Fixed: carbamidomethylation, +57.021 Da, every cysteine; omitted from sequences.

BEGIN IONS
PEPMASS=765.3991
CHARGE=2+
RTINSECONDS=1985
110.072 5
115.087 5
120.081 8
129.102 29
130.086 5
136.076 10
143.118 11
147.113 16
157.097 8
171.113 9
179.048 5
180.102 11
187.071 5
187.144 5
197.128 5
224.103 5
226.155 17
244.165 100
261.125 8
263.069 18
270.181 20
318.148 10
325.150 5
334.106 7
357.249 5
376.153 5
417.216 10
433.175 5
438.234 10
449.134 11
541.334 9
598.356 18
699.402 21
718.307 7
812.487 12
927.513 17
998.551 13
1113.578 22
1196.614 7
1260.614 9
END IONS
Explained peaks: y(1) +K = 147.113 | y(2) +P = 244.165 | y(3) +I = 357.249 | y(5) +PS = 541.334 | y(6) +G = 598.356 | y(7) +T = 699.402 | y(8) +I = 812.487 | y(9) +D = 927.513 | y(10) +A = 998.551 | y(11) +D = 1113.578 | y(12) +M[Oxidation] = 1260.614 | b(2) +VG = 157.097 | b(3) +I = 270.181 | b(4) +M[Oxidation] = 417.216 | b(7) +DAD = 718.307 | y(1)-NH3 = 130.086 | y(2)-H2O = 226.155 | y(12)-CH4SO = 1196.614 | a(2) = 129.102 | GI-CO internal = 143.118 | GI internal = 171.113 | DA internal = 187.071 | IM[Oxidation] internal = 261.125 | M[Oxidation]D internal = 263.069 | GIM[Oxidation] internal = 318.148 | M[Oxidation]DA internal = 334.106 | IM[Oxidation]D internal = 376.153 | GIM[Oxidation]D internal = 433.175 | M[Oxidation]DAD internal = 449.134
First choice: VGIM[Oxidation]DADITGPSIPK (0.99)
Modifications: oxidation on M4
Precursor mass error: +1.9 ppm
Matched intensity: 85%
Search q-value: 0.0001
Residues the ladder does not order: V1-G2, P11-S12

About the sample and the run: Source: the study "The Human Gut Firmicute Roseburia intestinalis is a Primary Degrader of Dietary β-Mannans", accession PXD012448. This sample is of Roseburia intestinalis L1-82 origin. Experimental condition: strain: L1-82; genome: PRJNA30005; medium: YCFA with 0.5% glucose; time: mid-exponential phase. Protease used: trypsin. The mass spectrometer used was Q Exactive, with HCD as the fragmentation method.